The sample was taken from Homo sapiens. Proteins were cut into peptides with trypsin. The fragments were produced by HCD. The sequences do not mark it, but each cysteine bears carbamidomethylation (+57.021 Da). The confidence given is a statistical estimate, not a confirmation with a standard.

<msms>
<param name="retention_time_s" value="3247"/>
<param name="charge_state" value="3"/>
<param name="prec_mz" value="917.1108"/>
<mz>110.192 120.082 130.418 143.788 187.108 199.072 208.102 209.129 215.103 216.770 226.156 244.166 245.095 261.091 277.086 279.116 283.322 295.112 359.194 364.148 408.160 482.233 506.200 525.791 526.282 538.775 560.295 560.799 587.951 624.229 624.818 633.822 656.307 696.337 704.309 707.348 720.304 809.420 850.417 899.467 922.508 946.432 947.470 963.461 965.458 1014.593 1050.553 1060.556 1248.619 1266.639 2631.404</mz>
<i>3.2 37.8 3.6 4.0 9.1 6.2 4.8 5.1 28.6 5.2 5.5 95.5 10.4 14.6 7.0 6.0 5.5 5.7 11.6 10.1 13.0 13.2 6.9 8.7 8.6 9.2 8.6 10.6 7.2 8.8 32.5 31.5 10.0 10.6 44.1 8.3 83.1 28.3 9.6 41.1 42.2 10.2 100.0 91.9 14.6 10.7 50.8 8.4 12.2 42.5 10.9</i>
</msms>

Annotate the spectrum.
120.082 is imm F, 187.108 is a_2, 215.103 is b_2, 226.156 is y_2-H2O, 244.166 is y_2, 277.086 is int(M[Oxidation]E), 295.112 is int(FM[Oxidation]), 359.194 is y_3, 560.295 is b_11-H2O^2, 560.799 is b_11-H2O^2 M+1, 624.818 is b_12-H2O^2, 633.822 is b_12^2, 696.337 is b_7, 704.309 is int(PMNFVD), 809.420 is b_8, 850.417 is y_7, 922.508 is b_9, 947.470 is y_8, 1050.553 is b_10, 1060.556 is y_9, 1248.619 is b_12-H2O, 1266.639 is b_12

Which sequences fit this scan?
  DVVASSHLLQSEFM[Oxidation]EIPMNFVDPK [85%]
  DVVASSHLLQSEFMEIPM[Oxidation]NFVDPK [10%]
The doubt is over which residue is modified.

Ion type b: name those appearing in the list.
b2, b7, b8, b9, b10 and b12.

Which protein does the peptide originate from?
Receptor-type tyrosine-protein phosphatase R (PTPRR, Q15256), residues 385 to 408.

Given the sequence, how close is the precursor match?
Using the theoretical m/z of 917.1119, one obtains an error of -1.2 ppm.